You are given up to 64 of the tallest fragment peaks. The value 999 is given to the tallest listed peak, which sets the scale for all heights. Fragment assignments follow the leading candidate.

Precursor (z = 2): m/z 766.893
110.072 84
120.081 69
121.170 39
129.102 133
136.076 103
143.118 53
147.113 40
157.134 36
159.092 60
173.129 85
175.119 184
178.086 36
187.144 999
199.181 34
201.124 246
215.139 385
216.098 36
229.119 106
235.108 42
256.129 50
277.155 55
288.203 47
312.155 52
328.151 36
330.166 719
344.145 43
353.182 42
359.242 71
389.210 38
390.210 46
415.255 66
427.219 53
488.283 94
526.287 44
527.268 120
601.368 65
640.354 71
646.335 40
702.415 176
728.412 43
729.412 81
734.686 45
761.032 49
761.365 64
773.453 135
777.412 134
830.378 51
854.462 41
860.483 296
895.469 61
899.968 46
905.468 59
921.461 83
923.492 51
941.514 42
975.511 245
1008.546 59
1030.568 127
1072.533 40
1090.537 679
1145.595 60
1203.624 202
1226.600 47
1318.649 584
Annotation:
- 175.119: y1 +R
- 288.203: y2 +L
- 359.242: y3 +A
- 488.283: y4 +E
- 601.368: y5 +L
- 702.415: y6 +T
- 773.453: y7 +A
- 860.483: y8 +S
- 975.511: y9 +D
- 1090.537: y10 +D
- 1203.624: y11 +I
- 1318.649: y12 +D
- 215.139: b2 +TL
- 330.166: b3 +D
- 1072.533: y10-H2O
- 312.155: b3-H2O
- 187.144: a2
- 201.124: int(LD-CO)
- 229.119: int(LD)
- 344.145: int(DID)
Suggested sequence: TLDIDDSATLEALR - firm, 99%
Mods: none
Elemental formula: C64H109N17O26
Share of listed intensity explained: 67%
Bond coverage: 12 of 13
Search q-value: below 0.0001
Protein: RNA helicase (Mtr4, Q9Y134)
Position in protein: 95-108
Taxon: Drosophila melanogaster
Observed mass: 1531.771 Da

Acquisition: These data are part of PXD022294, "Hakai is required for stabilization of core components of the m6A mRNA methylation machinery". This one is from Drosophila melanogaster. The protease here was trypsin. Note that the data were acquired on Q Exactive Plus with HCD fragmentation.